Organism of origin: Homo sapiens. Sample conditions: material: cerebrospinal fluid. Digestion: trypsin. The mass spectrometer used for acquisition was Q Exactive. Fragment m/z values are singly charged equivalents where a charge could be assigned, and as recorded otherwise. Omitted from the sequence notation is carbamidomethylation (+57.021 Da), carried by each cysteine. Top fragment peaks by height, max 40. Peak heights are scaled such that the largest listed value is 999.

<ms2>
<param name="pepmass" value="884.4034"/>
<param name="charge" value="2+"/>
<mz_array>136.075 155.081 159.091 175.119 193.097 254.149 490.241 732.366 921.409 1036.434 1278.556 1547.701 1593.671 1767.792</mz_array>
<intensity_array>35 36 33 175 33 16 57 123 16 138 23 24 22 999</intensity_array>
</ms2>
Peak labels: 175.119 [y1] | 490.241 [y3] | 732.366 [y5] | 1547.701 [y13] | 921.409 [b9] | 1036.434 [b10] | 1278.556 [b12] | 1593.671 [b14] | 193.097 [a2] | 1767.792 [parent] | 254.149 [internal-PGV] | 136.075 [immonium Y] | 159.091 [immonium W]
Candidate peptides: {"GYPGVQAPEDLEWER with a sodium ion in place of a proton (+21.982 Da); the site is not settled": "40%"}